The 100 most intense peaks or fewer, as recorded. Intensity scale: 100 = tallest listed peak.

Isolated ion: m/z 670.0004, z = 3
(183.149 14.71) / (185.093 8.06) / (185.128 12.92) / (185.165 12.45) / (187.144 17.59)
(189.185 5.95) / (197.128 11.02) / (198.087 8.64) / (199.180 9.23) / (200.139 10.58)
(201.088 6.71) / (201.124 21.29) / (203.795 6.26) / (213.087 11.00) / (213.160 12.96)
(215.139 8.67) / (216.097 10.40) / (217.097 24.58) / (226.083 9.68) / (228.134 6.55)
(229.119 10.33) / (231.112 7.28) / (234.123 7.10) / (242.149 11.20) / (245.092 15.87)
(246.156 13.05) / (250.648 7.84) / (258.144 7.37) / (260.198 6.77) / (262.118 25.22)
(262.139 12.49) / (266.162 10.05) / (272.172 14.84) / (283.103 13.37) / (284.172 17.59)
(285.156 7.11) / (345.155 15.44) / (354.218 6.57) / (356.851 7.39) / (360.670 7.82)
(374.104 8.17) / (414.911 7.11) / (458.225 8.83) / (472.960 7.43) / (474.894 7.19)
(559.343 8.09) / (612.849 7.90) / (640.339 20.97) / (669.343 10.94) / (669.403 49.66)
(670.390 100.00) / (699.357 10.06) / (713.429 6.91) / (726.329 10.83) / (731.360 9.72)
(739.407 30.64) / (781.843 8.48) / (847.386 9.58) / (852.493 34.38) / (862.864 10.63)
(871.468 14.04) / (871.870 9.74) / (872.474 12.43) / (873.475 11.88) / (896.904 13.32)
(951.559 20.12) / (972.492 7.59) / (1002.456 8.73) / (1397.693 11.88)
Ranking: {"FNTAISEM[Oxidation]M[Oxidation]VLVNELHK": "90%"}
Mods: oxidation on M8 and oxidation on M9
Error: -0.6 ppm
Explained intensity: 23%
Backbone bonds with an ion: 7 of 16
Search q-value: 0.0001
Organism: Chlorobaculum tepidum
Precursor neutral mass: 2006.979 Da
Order taken from the database: F1-N2, T3-I5, S6-M9, N13-L15, H16-K17
Fragment assignments: 852.493 -> y7+, 739.407 -> y6+, 262.118 -> b2+, 640.339 -> y5+, 951.559 -> y8+, 284.172 -> y2+, 245.092 -> b2-NH3+, 345.155 -> b3-H2O+, 699.357 -> y12-CH4SO++, 266.162 -> y2-H2O+, 731.360 -> y12++, 234.123 -> a2+

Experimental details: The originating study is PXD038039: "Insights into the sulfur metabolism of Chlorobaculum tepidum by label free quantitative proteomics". This one is from Chlorobaculum tepidum TLS. Sample details: material: whole cell lysate; time: 20 hours post incubation. For digestion, trypsin was used. Fragmentation | HCD.